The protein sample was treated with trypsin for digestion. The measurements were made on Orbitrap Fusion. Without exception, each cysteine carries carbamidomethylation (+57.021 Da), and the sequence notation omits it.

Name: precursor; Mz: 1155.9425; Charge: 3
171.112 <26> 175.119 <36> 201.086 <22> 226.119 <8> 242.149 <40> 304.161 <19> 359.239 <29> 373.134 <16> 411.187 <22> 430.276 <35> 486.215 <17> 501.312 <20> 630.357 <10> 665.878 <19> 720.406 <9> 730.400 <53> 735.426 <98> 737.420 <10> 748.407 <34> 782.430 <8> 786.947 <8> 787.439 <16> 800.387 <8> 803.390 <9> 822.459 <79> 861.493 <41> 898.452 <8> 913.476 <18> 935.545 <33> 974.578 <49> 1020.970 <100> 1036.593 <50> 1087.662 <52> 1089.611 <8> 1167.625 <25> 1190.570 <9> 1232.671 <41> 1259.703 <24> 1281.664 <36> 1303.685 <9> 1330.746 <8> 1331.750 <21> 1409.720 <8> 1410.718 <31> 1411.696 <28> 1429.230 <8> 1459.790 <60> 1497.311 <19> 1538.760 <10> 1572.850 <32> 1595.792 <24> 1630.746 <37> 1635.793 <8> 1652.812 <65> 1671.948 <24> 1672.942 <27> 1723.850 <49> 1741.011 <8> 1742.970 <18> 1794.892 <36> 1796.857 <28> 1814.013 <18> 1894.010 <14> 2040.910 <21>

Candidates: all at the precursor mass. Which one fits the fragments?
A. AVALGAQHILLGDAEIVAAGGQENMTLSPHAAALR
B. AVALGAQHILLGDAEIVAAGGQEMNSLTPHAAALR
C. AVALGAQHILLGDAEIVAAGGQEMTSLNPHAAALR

Answer: A, AVALGAQHILLGDAEIVAAGGQENMTLSPHAAALR. Totals of matched b and y ions: 33 for A, 30 for B and 29 for C.

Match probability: 99%
Fragment matches: 735.43 y7 | 822.46 y8 | 1652.81 y16 | 1459.79 b15 | 730.40 b15++ | 1087.66 b11 | 1036.59 y10 | 974.58 b10 | 1723.85 y17 | 861.49 b9 | 242.15 b3 | 1794.89 y18 | 175.12 y1 | 1281.66 y12 | 430.28 y4 | 748.41 b8 | 935.55 y9 | 1572.85 b16 | 1410.72 y13 | 359.24 y3 | 1672.94 b17 isotope | 171.11 b2 | 1167.63 y11 | 1259.70 b13 | 1595.79 y15 | 1671.95 b17 | 201.09 AE internal | 501.31 y5 | 665.88 b14++ | 1742.97 b18 | 1814.01 b19 | 373.13 GDAE internal | 1538.76 y14 | 630.36 b13++ | 786.95 b16++ | 1635.79 y16-NH3 | 1330.75 b14